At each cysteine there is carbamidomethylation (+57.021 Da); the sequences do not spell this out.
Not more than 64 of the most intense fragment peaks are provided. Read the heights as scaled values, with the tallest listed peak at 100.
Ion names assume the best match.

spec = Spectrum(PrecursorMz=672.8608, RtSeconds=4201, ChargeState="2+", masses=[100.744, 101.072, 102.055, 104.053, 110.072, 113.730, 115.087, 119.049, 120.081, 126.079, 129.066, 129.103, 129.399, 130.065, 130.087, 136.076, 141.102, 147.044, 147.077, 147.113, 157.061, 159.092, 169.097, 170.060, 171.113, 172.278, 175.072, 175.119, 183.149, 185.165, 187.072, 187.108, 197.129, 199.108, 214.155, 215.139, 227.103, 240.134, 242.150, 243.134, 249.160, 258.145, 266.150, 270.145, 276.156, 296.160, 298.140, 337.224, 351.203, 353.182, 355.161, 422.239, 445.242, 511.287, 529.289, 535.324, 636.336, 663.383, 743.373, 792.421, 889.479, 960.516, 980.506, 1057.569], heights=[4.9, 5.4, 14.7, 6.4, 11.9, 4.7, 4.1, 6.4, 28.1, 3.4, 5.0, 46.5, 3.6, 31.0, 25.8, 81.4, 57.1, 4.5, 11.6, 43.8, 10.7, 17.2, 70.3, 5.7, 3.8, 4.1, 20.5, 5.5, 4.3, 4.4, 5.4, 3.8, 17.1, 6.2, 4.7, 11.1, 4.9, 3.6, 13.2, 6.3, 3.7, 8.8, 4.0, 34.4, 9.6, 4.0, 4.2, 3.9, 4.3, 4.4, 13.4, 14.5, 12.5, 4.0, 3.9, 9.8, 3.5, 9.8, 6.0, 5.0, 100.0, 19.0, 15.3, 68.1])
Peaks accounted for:
immonium Q: 101.072
immonium E: 102.055
immonium F: 120.081
internal AG: 129.066
y1-H2O: 129.103
y1-NH3: 130.087
internal PA-CO: 141.102
a2: 147.077
y1: 147.113
b2-H2O: 157.061
internal PA: 169.097
b2: 175.072
internal PE-CO: 199.108
internal QL-CO: 214.155
internal PE: 227.103
internal QL: 242.150
internal PAP: 266.150
b3-H2O: 270.145
internal APE: 298.140
y3: 351.203
internal PEQ: 355.161
y4: 422.239
y8 2+: 445.242
y10 2+: 529.289
y5: 535.324
internal PAPEQL: 636.336
y6: 663.383
y7: 792.421
y8: 889.479
y9: 960.516
y10: 1057.569
Potential peptides:
1. SSLPAPEQLAGFK (0.99)
Modified residues: none | Chemical formula: C61H97N15O19 | Precursor error: -1.1 ppm | Share of listed intensity explained: 68% | Bond coverage: 10 of 12 | Measured neutral mass: 1343.707 Da

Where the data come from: Peptides were produced with trypsin as the protease. Instrument: Q Exactive.